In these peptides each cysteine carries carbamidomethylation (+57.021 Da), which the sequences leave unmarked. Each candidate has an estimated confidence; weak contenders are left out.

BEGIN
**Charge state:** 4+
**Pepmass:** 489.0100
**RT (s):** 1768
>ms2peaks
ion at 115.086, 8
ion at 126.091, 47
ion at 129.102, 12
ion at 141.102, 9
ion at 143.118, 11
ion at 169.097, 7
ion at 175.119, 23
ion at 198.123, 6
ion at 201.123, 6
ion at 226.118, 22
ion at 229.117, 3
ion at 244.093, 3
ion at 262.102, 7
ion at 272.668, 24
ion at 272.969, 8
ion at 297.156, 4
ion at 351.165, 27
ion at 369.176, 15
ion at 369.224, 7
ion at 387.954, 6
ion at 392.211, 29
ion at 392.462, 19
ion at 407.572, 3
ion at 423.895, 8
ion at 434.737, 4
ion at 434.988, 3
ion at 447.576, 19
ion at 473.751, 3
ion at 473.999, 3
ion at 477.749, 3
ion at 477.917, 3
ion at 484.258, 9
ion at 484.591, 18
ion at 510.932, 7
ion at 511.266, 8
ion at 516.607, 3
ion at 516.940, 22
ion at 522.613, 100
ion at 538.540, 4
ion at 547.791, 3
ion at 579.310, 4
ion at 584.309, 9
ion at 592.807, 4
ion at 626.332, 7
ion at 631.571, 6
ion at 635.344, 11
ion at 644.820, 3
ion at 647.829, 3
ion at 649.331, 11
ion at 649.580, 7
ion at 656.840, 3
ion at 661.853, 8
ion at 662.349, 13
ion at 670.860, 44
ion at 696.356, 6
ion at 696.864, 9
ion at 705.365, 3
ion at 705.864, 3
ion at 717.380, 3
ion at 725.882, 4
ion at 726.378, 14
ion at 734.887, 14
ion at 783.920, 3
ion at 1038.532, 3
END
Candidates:
1. (carb)-ESKPQAGTARPQDVNRR - 0.90
Formula: C78H133N31O28
Calculated mass: 1951.9936 Da
Precursor error: +8.8 ppm
Protein match: Insulin-like growth factor-binding protein 6 (IGFBP6, P24592)
Measured neutral mass: 1952.011 Da
Residues the ladder does not order: E1-K3, G7-Q12, V14-R16
Fragment ions: 175.119 y1 | 272.668 y4^2+ | 635.344 y11^2+ | 423.895 y11^3+ | 670.860 y12^2+ | 447.576 y12^3+ | 734.887 y13^2+ | 522.613 y14^3+ | 392.211 y14^4+ | 647.829 b12^2+ | 547.791 y9-17^2+ | 626.332 y11-18^2+ | 661.853 y12-18^2+ | 662.349 y12-17^2+ | 725.882 y13-18^2+ | 726.378 y13-17^2+ | 198.123 internal PQ-28 | 226.118 internal PQ | 244.093 internal QD | 297.156 internal PQA | 392.462 y14^4+ M+1

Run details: organism=Homo sapiens. Proteolysis was carried out with trypsin. Fragmentation: HCD.